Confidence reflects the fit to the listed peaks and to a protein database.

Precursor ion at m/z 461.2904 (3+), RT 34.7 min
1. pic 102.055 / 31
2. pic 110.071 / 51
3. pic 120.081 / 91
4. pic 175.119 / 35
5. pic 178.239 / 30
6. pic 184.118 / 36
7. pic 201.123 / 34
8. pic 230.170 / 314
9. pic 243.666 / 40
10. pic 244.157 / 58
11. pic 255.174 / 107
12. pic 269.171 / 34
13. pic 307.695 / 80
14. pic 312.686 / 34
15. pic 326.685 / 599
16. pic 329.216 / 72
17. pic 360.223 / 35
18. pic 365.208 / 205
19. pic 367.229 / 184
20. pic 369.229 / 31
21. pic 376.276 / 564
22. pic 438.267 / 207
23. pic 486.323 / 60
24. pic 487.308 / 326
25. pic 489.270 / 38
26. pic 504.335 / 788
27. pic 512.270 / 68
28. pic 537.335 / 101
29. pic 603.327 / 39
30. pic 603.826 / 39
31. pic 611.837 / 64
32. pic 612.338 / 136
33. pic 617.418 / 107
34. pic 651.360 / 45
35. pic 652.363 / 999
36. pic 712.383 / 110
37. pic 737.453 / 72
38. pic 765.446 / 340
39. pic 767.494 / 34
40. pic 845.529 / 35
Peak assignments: 376.276: y_1+; 504.335: y_2+; 617.418: y_3+; 845.529: y_5+; 367.229: b_1+; 184.118: b_1++; 438.267: b_2+; 537.335: b_3+; 269.171: b_3++; 652.363: b_4+; 326.685: b_4++; 765.446: b_5+; 486.323: y_2-H2O+; 487.308: y_2-NH3+; 244.157: y_2-NH3++; 737.453: a_5+; 110.071: immonium H; 230.170: cleaved tag
Proposed peptides:
#1 (tmt)-HAVDLIQK(tmt) - high
Mods: a TMT 6/10/11-plex tag on the N-terminus and a TMT 6/10/11-plex tag on K8; Elemental formula: C57[13C]8H110N14[15N]2O16; Precursor mass error: -0.1 ppm; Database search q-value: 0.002; Termini: one end was not made by the enzyme

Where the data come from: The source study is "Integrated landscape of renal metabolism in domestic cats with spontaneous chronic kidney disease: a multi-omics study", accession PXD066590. The sample material stems from Felis catus. Conditions of this sample: material: kidney medulla. Proteolysis was carried out with trypsin. Which instrument? Orbitrap Fusion Lumos.